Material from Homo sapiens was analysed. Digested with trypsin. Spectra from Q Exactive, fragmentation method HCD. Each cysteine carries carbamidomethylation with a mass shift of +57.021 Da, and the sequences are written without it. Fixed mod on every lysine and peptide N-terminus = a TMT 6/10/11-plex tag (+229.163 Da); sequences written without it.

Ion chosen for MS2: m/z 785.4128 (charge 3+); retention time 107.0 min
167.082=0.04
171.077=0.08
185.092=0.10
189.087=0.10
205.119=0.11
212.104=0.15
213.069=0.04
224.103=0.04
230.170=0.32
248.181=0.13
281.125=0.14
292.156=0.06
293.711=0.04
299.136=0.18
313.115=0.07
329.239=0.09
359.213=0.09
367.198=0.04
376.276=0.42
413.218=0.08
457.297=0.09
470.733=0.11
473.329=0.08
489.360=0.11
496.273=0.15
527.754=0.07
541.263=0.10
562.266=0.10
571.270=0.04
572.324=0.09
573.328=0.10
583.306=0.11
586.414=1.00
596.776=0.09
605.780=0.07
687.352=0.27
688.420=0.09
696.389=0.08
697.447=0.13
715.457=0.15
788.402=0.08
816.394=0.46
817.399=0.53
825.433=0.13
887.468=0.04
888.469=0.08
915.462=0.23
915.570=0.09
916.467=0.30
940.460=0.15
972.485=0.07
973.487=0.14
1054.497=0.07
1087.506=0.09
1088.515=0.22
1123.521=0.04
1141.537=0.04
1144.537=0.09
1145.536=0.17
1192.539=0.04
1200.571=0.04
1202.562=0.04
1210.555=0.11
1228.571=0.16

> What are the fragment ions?
mz,ion
167.082,int(SP-H2O)
185.092,int(SP)
212.104,int(PN)
230.170,cleaved tag
281.125,int(SPN-H2O)
292.156,b3^2
293.711,y3^2
299.136,int(SPN)
359.213,b1
376.276,y1
413.218,b5^2
470.733,b6^2
489.360,y2
496.273,b2
527.754,b7^2
541.263,int(PNSLE)
562.266,b8-H2O^2
571.270,b8^2
583.306,b3
586.414,y3
605.780,b9-H2O^2
696.389,b4
697.447,y4-H2O
715.457,y4
825.433,b5
915.570,y6
940.460,b6
1054.497,b7
1123.521,b8-H2O
1141.537,b8
1200.571,a9
1210.555,b9-H2O
1228.571,b9

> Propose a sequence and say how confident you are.
EHSLEDNSSPNSLEPLK (confident)

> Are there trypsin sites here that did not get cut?
Zero.

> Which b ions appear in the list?
b1, b2, b3, b4, b5, b6, b7, b8 and b9.

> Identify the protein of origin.
Synaptotagmin-like protein 2 (SYTL2, Q9HCH5), residues 314 to 330.

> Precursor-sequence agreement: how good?
Computed m/z 785.4128, giving -0.1 ppm error.